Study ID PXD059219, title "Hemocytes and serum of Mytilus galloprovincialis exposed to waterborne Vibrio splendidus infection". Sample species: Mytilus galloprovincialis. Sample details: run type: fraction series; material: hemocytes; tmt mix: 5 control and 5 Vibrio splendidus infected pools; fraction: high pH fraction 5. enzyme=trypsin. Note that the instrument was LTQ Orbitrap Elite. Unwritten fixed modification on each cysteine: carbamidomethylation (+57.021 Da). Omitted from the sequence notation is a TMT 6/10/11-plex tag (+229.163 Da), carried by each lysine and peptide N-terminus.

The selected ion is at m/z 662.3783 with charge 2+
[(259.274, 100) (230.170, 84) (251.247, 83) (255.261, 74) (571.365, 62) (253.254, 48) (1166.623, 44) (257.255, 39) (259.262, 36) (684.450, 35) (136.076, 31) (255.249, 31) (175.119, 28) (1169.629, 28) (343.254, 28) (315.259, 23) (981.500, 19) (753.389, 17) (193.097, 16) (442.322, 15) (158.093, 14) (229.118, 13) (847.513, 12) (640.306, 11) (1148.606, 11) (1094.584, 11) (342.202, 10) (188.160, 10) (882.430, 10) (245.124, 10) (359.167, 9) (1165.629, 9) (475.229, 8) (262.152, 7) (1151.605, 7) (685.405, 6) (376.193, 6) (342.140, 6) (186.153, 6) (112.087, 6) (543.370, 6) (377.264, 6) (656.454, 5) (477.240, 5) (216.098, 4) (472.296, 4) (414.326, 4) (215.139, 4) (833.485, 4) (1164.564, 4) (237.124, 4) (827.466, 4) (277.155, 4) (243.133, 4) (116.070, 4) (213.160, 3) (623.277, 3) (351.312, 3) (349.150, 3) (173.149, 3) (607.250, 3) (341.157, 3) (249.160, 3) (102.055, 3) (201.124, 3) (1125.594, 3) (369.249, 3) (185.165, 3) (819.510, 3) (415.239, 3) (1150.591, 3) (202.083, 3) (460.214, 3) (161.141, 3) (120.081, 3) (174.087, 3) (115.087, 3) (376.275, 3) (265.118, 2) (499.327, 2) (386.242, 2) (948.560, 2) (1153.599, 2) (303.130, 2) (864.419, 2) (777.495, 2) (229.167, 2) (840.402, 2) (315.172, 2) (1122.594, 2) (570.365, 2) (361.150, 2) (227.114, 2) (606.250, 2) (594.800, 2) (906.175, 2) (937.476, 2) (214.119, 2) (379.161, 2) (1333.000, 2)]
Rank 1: LVEIYTNSR
Estimated confidence: high
Also possible: none
PTMs: only the fixed ones
Calculated monoisotopic mass: 1322.7397 Da
Matched intensity: 40%
Precursor neutral mass: 1322.742 Da
Annotation:
immonium E: 102.055
immonium R-NH3: 112.087
immonium Y: 136.076
y1-NH3: 158.093
y1: 175.119
cleaved tag: 230.170
y2-NH3: 245.124
y2: 262.152
int. TNS: 303.130
a1: 315.259
int. VEI: 342.202
b1: 343.254
y3-NH3: 359.167
int. YTN-H2O: 361.150
y3: 376.193
int. YTN: 379.161
a2: 414.326
b2: 442.322
y4-NH3: 460.214
y4: 477.240
a3: 543.370
b3: 571.365
y5-NH3: 623.277
y5: 640.306
a4: 656.454
b4: 684.450
y6: 753.389
b5: 847.513
y7-H2O: 864.419
y7: 882.430
b6: 948.560
y8: 981.500